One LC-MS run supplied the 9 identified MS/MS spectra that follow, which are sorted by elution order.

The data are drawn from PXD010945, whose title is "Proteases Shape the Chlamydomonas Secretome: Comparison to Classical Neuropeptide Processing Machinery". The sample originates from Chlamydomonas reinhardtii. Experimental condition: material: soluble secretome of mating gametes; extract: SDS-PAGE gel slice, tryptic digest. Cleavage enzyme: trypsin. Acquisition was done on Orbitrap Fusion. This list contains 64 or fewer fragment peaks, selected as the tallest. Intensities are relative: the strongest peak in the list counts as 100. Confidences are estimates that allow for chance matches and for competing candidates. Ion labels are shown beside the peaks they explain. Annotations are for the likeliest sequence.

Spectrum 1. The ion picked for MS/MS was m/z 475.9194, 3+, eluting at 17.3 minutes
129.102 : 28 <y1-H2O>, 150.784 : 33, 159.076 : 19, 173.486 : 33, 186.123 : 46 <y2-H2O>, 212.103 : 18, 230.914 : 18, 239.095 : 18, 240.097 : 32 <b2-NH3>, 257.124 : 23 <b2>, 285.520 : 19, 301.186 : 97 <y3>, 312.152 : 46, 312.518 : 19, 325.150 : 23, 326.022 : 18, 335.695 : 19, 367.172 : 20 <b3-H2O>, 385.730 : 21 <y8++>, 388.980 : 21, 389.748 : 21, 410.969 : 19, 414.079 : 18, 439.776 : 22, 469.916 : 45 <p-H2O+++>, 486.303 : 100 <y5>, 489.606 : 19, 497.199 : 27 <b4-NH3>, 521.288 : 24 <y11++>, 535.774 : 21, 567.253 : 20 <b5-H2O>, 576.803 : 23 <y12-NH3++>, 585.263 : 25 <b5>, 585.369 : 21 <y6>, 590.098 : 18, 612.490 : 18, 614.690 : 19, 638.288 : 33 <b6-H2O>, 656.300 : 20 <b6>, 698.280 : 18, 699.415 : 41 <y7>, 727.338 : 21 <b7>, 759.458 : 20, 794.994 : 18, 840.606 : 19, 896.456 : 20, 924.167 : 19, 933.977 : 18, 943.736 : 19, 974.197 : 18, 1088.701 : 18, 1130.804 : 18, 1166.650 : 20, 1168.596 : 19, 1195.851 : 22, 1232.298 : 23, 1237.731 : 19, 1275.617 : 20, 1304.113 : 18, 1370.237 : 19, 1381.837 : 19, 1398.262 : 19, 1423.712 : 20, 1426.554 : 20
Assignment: QQQEAAANVGKPGK
Est. probability: 99%
Elemental formula: C59H100N20O21
Source protein: UBC core domain-containing protein (CHLRE_08g370850v5, A0A2K3DH96)
Precursor neutral mass: 1424.736 Da

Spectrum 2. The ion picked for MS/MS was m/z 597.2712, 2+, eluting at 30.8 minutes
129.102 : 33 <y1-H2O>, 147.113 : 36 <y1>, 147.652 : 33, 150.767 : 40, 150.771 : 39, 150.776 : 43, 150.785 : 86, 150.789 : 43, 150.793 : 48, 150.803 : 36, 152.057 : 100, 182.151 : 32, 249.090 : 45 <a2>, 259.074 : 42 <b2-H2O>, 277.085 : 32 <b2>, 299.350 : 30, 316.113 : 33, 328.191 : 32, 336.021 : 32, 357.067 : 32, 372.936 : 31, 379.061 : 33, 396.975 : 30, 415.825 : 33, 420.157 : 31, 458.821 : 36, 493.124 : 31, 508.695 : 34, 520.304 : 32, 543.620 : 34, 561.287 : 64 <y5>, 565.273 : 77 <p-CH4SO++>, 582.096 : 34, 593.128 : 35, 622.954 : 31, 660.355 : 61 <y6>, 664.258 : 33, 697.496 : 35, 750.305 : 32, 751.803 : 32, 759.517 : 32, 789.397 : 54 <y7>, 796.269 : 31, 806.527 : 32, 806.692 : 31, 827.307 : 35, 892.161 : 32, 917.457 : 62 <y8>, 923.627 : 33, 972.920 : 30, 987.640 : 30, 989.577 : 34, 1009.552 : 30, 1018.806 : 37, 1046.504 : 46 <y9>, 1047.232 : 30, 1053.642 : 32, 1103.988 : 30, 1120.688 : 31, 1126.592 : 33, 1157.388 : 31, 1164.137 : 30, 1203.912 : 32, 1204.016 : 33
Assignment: M(ox)EQEVADEVK
Est. probability: 99%
Elemental formula: C48H80N12O21S
Source protein: G domain-containing protein (CHLRE_14g616600v5, A0A2K3CXP1)
Precursor neutral mass: 1192.528 Da

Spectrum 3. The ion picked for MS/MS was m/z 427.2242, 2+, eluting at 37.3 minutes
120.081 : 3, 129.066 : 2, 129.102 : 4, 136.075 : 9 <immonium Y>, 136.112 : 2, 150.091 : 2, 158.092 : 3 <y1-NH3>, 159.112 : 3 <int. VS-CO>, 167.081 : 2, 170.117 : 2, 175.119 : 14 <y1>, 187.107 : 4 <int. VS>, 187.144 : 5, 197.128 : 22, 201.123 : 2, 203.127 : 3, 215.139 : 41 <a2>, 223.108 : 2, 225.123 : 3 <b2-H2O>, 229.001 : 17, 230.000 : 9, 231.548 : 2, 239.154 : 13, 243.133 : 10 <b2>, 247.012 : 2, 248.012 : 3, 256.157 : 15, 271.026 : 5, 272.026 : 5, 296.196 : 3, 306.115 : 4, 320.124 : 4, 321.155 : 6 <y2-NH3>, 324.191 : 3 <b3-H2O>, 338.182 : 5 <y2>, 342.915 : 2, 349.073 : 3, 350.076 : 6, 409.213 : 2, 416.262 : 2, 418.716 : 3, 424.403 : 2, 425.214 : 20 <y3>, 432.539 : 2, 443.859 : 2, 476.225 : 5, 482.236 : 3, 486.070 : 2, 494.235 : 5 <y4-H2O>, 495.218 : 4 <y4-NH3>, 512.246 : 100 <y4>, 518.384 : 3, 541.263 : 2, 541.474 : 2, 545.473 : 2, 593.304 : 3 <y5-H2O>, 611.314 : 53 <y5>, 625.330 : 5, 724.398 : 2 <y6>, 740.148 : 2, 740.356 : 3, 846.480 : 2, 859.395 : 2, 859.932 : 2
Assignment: ELVSSYR
Est. probability: 99%
Elemental formula: C37H60N10O13
Source protein: CoA carboxyltransferase N-terminal domain-containing protein (CHLRE_12g484000v5, A0A2K3D1L8)
Precursor neutral mass: 852.434 Da

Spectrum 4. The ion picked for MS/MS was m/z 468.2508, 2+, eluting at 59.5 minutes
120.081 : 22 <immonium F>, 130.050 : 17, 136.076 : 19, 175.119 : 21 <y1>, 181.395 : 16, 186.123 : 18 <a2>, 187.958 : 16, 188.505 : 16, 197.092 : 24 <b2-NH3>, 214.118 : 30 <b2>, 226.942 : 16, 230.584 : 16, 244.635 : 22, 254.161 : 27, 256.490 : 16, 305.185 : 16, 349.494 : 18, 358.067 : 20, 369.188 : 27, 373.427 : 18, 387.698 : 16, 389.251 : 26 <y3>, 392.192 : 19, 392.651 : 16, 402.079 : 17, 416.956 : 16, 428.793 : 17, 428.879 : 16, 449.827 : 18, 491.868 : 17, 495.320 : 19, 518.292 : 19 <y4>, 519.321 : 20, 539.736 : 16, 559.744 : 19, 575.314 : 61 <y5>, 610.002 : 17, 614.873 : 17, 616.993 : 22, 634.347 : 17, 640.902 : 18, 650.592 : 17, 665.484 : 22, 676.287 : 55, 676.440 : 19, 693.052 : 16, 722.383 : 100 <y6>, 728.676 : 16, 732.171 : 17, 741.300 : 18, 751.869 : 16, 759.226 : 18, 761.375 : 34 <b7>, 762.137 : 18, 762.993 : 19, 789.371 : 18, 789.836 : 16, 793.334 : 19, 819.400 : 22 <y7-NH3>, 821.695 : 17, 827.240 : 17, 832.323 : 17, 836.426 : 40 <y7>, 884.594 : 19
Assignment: VNFGETLR
Est. probability: 99%
Elemental formula: C41H66N12O13
Source protein: CBM20 domain-containing protein (CHLRE_10g450500v5, A0A2K3DB45)
Precursor neutral mass: 934.487 Da

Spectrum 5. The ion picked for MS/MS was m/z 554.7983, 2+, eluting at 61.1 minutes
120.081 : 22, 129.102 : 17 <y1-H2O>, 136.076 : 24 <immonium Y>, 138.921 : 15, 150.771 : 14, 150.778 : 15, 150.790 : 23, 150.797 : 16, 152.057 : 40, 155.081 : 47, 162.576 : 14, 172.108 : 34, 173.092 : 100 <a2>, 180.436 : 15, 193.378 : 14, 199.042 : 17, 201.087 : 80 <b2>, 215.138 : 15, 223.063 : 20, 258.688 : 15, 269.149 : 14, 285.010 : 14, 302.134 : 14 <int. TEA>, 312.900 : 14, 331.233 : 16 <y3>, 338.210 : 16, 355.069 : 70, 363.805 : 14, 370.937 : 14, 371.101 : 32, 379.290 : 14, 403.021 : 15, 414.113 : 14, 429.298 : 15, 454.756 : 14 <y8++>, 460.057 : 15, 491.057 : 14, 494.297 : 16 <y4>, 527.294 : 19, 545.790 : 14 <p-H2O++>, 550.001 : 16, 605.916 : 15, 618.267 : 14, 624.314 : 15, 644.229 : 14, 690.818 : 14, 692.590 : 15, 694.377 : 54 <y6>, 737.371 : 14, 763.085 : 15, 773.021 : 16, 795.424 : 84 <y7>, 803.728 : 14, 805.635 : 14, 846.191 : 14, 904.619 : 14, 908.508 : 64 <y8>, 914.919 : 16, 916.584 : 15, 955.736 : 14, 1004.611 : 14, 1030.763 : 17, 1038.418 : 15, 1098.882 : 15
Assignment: AELTEAYLAK
Est. probability: 99%
Elemental formula: C50H81N11O17
Source protein: Importin N-terminal domain-containing protein (CHLRE_11g482750v5, A0A2K3D8U6)
Precursor neutral mass: 1107.582 Da

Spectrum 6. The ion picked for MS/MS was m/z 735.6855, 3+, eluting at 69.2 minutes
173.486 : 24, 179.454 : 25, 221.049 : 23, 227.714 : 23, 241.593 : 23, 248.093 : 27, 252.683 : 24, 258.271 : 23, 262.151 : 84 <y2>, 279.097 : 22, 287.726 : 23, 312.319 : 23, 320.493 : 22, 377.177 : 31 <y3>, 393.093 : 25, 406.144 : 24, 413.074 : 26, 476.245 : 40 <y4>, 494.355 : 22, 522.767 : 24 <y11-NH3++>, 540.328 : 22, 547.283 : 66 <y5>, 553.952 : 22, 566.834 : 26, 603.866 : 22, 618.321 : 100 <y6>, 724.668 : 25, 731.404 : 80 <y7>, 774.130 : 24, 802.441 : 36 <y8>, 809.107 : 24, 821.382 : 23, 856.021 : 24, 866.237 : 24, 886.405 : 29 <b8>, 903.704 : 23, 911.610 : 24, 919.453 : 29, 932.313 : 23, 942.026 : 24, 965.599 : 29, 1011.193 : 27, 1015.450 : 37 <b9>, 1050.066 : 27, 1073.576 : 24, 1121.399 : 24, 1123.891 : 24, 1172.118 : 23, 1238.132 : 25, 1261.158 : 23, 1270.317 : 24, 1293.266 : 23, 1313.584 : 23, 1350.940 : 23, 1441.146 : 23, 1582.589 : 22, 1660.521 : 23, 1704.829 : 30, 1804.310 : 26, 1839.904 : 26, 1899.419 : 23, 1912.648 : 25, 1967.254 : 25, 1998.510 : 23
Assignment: LHAQYSDAEETGTALAAVDSR
Est. probability: 90%
Elemental formula: C92H145N27O36
Source protein: Uncharacterized protein (CHLRE_05g242858v5, A0A2K3DSE3)
Precursor neutral mass: 2204.035 Da

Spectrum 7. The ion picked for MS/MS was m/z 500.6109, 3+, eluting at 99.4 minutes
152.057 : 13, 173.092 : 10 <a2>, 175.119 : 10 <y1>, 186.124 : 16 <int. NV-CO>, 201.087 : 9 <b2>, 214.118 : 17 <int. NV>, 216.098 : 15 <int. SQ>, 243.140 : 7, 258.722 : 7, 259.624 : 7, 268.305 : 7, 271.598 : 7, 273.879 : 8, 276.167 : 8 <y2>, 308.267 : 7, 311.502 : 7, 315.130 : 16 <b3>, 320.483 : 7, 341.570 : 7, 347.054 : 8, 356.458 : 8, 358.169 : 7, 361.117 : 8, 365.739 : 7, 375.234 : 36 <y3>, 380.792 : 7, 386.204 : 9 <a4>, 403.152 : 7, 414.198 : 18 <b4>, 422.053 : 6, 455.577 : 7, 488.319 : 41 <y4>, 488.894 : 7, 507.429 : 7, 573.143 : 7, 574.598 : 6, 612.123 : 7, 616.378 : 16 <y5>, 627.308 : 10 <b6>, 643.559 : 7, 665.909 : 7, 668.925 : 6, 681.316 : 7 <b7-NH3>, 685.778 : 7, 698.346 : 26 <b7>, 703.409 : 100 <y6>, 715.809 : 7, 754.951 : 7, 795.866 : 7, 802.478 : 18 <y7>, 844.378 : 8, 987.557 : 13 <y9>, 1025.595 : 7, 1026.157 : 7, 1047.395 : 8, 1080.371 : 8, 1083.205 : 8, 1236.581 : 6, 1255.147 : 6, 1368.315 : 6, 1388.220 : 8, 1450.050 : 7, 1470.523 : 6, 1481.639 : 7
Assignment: AENVVNAVSQIVTR
Est. probability: 99%
Elemental formula: C63H110N20O22
Source protein: Survival protein SurE-like phosphatase/nucleotidase domain-containing protein (CHLRE_10g436500v5, A8IGE2)
Precursor neutral mass: 1498.811 Da

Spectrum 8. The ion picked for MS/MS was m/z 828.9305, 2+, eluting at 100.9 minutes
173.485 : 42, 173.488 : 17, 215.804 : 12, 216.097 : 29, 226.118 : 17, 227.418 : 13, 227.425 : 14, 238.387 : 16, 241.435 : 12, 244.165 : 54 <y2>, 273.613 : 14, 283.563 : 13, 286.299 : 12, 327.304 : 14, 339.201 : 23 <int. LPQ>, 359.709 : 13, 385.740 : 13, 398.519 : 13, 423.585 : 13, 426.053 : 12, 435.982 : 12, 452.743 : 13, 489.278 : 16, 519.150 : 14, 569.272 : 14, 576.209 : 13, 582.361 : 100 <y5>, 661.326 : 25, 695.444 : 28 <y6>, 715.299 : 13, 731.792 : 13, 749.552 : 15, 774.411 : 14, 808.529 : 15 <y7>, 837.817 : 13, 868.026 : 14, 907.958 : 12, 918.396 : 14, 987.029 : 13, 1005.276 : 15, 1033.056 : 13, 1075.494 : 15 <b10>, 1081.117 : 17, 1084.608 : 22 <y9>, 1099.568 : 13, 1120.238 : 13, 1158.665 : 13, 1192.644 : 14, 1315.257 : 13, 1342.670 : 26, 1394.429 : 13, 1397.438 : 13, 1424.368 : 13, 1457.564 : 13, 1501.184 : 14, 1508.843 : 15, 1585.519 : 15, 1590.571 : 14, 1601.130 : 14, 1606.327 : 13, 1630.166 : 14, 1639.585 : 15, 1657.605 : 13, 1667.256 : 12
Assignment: GELDSAM(ox)ELLPQIPK
Est. probability: 90%
Elemental formula: C72H121N17O25S
Source protein: Coatomer subunit beta' (CHLRE_02g118500v5, A8JGS8)
Precursor neutral mass: 1655.846 Da
Likely also present: TNVPDVWAIGDVTNR, 2+, precursor 828.92. Ions: b2 216.097, y4 489.278, y6 661.326, y7 774.411, y12 1342.670

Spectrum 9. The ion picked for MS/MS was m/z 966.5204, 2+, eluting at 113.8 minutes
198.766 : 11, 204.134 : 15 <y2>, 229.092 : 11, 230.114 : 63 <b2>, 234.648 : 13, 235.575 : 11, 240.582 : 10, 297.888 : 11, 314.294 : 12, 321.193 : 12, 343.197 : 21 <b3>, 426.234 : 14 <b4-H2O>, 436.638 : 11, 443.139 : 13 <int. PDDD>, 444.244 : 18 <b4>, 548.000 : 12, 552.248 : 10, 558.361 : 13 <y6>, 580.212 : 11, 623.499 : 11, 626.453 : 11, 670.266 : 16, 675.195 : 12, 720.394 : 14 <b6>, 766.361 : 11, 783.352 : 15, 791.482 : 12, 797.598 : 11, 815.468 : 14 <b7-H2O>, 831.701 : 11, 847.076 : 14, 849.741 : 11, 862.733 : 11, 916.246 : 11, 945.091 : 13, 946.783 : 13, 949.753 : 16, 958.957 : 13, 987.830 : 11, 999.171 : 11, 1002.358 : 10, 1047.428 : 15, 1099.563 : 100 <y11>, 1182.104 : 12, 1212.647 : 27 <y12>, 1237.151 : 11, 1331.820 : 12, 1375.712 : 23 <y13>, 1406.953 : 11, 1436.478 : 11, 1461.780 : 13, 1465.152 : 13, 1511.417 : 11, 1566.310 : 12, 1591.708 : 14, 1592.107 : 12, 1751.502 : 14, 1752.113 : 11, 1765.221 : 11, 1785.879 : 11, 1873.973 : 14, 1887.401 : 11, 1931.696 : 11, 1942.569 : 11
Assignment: TQLTLYLPDDDVGAILGK
Est. probability: 90%
Elemental formula: C87H142N20O29
Source protein: K Homology domain-containing protein (CHLRE_16g672750v5, A8J3F8)
Precursor neutral mass: 1931.026 Da